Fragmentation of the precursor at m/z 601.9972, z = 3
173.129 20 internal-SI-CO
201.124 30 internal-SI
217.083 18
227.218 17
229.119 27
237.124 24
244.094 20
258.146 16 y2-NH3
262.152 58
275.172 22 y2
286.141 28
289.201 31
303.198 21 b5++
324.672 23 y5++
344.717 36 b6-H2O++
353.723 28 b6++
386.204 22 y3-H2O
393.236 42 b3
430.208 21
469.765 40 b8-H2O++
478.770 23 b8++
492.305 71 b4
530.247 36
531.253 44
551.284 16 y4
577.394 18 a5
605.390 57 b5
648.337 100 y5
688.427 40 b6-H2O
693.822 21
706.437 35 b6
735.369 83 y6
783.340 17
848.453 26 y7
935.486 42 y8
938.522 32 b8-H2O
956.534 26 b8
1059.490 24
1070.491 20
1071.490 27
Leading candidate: VRHVITYSISPFEQK - firm, 99%
PTMs: none; Chemical formula: C83H130N22O23; Error: +1.0 ppm; Share of listed intensity explained: 67%; Organism: Danio rerio; Precursor neutral mass: 1802.970 Da; Residues whose order the peaks leave open: V1-H3, F12-E13, Q14-K15
Further peaks fit a co-eluting peptide: LDGMSEVSSLHDGPDSR [z=3] - b2 229.119, y2 262.152, b3 286.141, y5 531.253, y7 783.340, y10 1070.491

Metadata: The sample derives from Danio rerio. The protease used was trypsin. Fragment ions were generated by HCD.